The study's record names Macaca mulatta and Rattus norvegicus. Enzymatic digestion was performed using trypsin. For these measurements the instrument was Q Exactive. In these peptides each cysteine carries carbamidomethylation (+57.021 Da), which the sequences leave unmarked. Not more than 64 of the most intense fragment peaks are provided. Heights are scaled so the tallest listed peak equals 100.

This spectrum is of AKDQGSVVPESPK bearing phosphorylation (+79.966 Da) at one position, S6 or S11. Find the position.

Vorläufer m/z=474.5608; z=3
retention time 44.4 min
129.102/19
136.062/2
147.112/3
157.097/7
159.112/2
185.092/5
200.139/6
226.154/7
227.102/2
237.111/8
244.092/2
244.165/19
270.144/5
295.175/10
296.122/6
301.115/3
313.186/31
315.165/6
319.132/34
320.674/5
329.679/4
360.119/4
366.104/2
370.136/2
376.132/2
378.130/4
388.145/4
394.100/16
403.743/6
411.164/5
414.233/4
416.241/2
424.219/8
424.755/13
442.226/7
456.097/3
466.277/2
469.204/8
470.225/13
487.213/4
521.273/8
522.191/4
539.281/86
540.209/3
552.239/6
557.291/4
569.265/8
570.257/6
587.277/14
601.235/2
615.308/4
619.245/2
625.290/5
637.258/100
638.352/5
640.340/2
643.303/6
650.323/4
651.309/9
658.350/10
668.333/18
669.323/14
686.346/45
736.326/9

Judged by y5(2+) at 319.132, y5 at 637.258 and b7 at 686.346, the fit is to S11 and not to S6. The location is S11: AKDQGSVVPES(+79.97)PK.

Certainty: very high
Assigned peaks: [(637.26, "y5"), (539.28, "y5-H3PO4"), (686.35, "b7"), (319.13, "y5(2+)"), (313.19, "y3-H3PO4"), (244.17, "y2"), (129.10, "y1-H2O"), (668.33, "b7-H2O"), (394.10, "int PES(+79.97)"), (669.32, "b7-NH3"), (587.28, "b6"), (658.35, "a7"), (736.33, "y6"), (569.27, "b6-H2O"), (226.15, "y2-H2O"), (157.10, "y3-H3PO4(2+)"), (442.23, "y4-H3PO4"), (315.17, "b3"), (200.14, "b2"), (411.16, "y3"), (638.35, "y6-H3PO4"), (270.14, "y5-H3PO4(2+)"), (388.15, "int DQGS"), (522.19, "y4-H2O"), (147.11, "y1"), (301.12, "int DQG"), (540.21, "y4"), (244.09, "int DQ"), (619.25, "y5-H2O"), (227.10, "int PE")]